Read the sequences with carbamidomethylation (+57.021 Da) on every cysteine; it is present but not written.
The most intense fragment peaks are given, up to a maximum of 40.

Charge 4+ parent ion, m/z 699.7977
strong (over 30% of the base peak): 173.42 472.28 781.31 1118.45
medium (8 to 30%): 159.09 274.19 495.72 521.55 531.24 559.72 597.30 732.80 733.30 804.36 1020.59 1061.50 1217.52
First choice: IHEHGTEWASSPCSVCSCNHGEVR
Certainty: high
Elemental formula: C113H170N38O40S3; Monoisotopic mass: 2795.1599 Da; Precursor mass error: +0.7 ppm; Backbone bonds with an ion: 9 of 23; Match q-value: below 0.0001; Source protein: Extracellular matrix organizing protein FRAS1 (FRAS1, Q86XX4); Organism: Homo sapiens; Order taken from the database: I1-E7, C13-S14, C16-N19, H20-E22, V23-R24
Annotated peaks: {"y2": 274.19, "y5": 597.30, "y9": 1118.45, "y9^2": 559.72, "y10": 1217.52, "y12^2": 732.80, "y13^2": 781.31, "b7": 804.36, "b8^2": 495.72, "b9": 1061.50, "b9^2": 531.24, "imm W": 159.09}

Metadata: organism=Homo sapiens. The study asks how Sestrin2 activates AKT in liver cells and whether it acts through GATOR2 and mTORC2. HepG2 cells were transduced with adenovirus expressing GFP (control) or Flag-Sestrin2, and Flag immunoprecipitates were analysed by LC-MS/MS to identify Sestrin2 interaction partners. Experimental condition: strain: HepG2; material: cell lysate; extract: anti-Flag pull-down; time: 24 h after adenovirus. Proteins were subjected to digestion with trypsin. Instrument: Orbitrap Fusion; fragmentation: HCD.